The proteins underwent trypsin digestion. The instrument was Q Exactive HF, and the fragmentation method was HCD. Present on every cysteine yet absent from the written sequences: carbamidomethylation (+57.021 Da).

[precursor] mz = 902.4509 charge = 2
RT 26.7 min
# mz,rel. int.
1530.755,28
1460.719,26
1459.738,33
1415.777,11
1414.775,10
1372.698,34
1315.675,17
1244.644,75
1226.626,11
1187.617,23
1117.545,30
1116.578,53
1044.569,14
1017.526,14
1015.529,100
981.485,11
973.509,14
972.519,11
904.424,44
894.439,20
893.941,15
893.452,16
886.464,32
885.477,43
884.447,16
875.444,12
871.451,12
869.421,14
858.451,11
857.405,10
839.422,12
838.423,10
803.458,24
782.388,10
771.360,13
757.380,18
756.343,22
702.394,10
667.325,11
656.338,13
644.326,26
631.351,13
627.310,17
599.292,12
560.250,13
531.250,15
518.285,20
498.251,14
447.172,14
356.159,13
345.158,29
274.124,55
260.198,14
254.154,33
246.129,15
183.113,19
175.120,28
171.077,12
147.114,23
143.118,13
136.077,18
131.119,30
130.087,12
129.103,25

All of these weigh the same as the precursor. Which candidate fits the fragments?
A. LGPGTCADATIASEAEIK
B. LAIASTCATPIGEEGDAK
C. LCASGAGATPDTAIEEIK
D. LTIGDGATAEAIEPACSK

Answer: C

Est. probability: 99%
Marked peaks: 129.103: y1-18 | 130.087: y1-17 | 147.114: y1 | 246.129: a2 | 260.198: y2 | 274.124: b2 | 345.158: b3 | 518.285: y4 | 560.250: b6 | 702.394: y6 | 757.380: y16-17^2 | 771.360: b9-18 | 803.458: y7 | 893.452: precursor-18^2 | 893.941: precursor-17^2 | 894.439: precursor-17^2 iso1 | 1015.529: y9 | 1116.578: y10 | 1187.617: y11 | 1226.626: y12-18 | 1244.644: y12 | 1315.675: y13 | 1372.698: y14 | 1459.738: y15 | 1530.755: y16